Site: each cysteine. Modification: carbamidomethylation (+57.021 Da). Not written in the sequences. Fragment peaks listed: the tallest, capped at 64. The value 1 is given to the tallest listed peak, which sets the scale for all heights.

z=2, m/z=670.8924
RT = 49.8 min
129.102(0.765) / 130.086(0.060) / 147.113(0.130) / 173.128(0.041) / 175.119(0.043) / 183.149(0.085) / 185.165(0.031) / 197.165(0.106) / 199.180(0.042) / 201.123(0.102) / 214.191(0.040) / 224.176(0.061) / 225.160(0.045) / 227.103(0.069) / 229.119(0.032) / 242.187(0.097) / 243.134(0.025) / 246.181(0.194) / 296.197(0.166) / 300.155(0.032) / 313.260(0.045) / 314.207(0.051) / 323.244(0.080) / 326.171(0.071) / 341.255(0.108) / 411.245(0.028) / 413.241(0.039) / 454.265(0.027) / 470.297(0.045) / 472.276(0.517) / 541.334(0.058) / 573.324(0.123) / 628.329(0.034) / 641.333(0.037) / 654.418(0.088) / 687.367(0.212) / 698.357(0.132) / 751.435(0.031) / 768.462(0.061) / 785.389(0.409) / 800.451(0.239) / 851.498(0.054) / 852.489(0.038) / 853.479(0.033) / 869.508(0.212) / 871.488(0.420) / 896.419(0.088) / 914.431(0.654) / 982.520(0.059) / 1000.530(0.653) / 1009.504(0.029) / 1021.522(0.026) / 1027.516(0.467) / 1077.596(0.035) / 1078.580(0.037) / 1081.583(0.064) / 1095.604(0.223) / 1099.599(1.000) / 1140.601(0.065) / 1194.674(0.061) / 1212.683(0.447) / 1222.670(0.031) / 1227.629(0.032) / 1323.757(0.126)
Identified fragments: y1+ +K (147.113), y2+ +V (246.181), y4+ +PE (472.276), y5+ +T (573.324), y6+ +N (687.367), y7+ +L (800.451), y8+ +A (871.488), y9+ +E (1000.530), y10+ +V (1099.599), y11+ +L (1212.683), b2+ +KL (242.187), b3+ +V (341.255), b4+ +E (470.297), b5+ +A (541.334), b6+ +L (654.418), b7+ +N (768.462), b8+ +T (869.508), b10+ +PE (1095.604), b11+ +V (1194.674), y1-H2O+ (129.102), y1-NH3+ (130.086), y4-H2O+ (454.265), y8-H2O+ (853.479), y9-H2O+ (982.520), y10-H2O+ (1081.583), b2-H2O+ (224.176), b2-NH3+ (225.160), b3-H2O+ (323.244), b7-NH3+ (751.435), b8-H2O+ (851.498), b8-NH3+ (852.489), b10-H2O+ (1077.596), b10-NH3+ (1078.580), a2+ (214.191), a3+ (313.260), internal-VE-CO (201.123), internal-PE (227.103), internal-VE (229.119), internal-VEA (300.155), internal-PEV (326.171), internal-LVEA (413.241)
ID: KLVEALNTPEVK 0.99
Modified residues: none; Error: -0.6 ppm; Bond coverage: 10 of 11; Measured neutral mass: 1339.770 Da

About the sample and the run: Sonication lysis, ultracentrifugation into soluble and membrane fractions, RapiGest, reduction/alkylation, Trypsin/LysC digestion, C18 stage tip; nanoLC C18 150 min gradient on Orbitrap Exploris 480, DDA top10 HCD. Digested with trypsin. Mass spectrometer: Orbitrap Exploris 480.